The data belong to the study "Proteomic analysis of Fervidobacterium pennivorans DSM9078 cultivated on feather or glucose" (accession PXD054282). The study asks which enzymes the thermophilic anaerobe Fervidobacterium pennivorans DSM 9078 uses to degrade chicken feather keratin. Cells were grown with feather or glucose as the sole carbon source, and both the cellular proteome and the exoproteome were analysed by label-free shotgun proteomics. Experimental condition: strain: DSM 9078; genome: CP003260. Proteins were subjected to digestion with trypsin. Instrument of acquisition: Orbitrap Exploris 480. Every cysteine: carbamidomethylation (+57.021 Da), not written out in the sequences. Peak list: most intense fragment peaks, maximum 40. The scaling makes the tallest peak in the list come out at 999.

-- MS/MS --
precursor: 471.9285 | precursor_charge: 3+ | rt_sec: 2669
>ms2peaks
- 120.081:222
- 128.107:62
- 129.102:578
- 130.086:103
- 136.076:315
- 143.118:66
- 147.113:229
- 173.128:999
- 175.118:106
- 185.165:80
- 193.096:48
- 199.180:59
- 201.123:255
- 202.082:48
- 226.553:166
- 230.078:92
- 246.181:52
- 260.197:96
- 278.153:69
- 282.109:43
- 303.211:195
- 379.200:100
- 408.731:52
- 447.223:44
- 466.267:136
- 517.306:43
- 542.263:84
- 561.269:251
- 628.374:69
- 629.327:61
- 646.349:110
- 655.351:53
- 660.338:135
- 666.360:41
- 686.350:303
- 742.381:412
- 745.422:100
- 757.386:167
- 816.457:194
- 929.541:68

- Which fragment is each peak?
  175.118,y1 +R
303.211,y2 +K
517.306,y4 +VD
646.349,y5 +E
745.422,y6 +V
816.457,y7 +A
408.731,y7(2+)
929.541,y8 +I
230.078,b2 +ND
629.327,y5-NH3
202.082,a2

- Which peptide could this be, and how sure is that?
  NDGVVIAVEVDKR
Match confidence: 99%

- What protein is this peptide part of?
  Urocanate hydratase (hutU, H9UEG2), residues 182 to 194.

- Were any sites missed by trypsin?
  1, after K12.

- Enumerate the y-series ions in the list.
  y1, y2, y4, y5, y6, y7 and y8.